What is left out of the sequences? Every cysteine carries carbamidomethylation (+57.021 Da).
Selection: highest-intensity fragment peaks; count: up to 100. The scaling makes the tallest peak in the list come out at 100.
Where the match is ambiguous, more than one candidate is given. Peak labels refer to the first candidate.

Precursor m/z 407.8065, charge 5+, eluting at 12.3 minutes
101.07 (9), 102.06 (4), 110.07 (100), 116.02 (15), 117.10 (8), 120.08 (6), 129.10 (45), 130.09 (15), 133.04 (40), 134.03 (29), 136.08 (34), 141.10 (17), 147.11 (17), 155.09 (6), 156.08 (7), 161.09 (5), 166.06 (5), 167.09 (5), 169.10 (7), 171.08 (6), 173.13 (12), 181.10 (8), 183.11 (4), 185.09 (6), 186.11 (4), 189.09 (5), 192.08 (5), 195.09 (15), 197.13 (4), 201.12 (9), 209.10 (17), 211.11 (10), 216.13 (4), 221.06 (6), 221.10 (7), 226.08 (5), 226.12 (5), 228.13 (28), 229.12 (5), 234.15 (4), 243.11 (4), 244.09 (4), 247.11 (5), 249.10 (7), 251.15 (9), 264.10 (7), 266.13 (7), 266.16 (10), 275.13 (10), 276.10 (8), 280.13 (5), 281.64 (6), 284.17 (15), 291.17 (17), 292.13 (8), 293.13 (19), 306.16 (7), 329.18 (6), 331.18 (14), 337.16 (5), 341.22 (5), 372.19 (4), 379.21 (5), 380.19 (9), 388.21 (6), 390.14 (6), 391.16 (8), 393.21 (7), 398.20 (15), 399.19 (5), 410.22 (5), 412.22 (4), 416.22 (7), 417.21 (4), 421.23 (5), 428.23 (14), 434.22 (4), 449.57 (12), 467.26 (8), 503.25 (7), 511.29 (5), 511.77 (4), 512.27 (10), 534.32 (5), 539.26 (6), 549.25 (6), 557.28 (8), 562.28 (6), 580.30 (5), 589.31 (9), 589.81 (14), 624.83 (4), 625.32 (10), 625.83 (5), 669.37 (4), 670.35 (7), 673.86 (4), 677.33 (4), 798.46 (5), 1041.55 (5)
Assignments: 147.11 -> y1 +K | 234.15 -> y2 +S | 291.17 -> y3 +G | 428.23 -> y4 +H | 557.28 -> y5 +Q[Deamidated] | 670.35 -> y6 +L | 798.46 -> y7 +K | 1041.55 -> y9 +QD | 589.81 -> y10++ +H | 625.32 -> y11++ +A | 417.21 -> y11+++ | 673.86 -> y12++ +P | 449.57 -> y12+++ | 228.13 -> b2 +VQ | 329.18 -> b3 +T | 416.22 -> b4 +S | 129.10 -> y1-H2O | 130.09 -> y1-NH3 | 216.13 -> y2-H2O | 410.22 -> y4-H2O | 539.26 -> y5-H2O | 211.11 -> b2-NH3 | 398.20 -> b4-H2O | 399.19 -> b4-NH3 | 511.29 -> b5-H2O | 512.27 -> b5-NH3 | 306.16 -> int. PAH | 372.19 -> int. QDK | 380.19 -> int. LQ[Deamidated]H | 434.22 -> int. PAHQ | 549.25 -> int. PAHQD | 101.07 -> immonium Q | 110.07 -> immonium H | 133.04 -> immonium C(cam)
Leading candidate: VQTSLCPAHQDKLQ[Deamidated]HGSK, probability 0.90; alternatively VQTSLCPAHQ[Deamidated]DKLQHGSK, probability 0.05
Chemical formula: C85H139N27O29S | Calculated mass: 2033.9953 Da | Bonds covered: 14 of 17 | From protein: Semenogelin-1 (SEMG1, P04279) | Residues the ladder does not order: V1-Q2, L5-C6, Q10-D11

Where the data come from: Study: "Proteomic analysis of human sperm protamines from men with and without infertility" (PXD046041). Sampled organism(s): Homo sapiens. Conditions of this sample: material: sperm; extract: acid-extracted protamines, gel bands of protamine 1 and 2. Digested with trypsin. The mass spectrometer was Orbitrap Fusion Lumos.